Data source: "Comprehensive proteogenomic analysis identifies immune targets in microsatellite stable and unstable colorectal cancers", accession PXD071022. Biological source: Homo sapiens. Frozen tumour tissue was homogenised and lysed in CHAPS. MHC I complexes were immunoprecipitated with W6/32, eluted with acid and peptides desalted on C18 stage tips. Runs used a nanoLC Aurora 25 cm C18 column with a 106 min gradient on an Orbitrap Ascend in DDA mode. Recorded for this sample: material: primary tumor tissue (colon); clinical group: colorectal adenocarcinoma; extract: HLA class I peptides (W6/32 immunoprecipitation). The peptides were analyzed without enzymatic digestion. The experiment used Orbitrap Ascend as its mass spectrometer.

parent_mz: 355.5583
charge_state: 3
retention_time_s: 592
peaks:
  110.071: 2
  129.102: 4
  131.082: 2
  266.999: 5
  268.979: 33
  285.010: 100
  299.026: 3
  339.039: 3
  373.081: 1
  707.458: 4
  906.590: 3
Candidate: SAAKLKRKY
P(correct): 90%
Mods: none; Elemental formula: C48H85N15O12; Calculated mass: 1063.6502 Da; Share of listed intensity explained: 5%; Precursor neutral mass: 1063.653 Da
Fragment annotation: 131.082 a(2); 707.458 y(5); 906.590 y(7)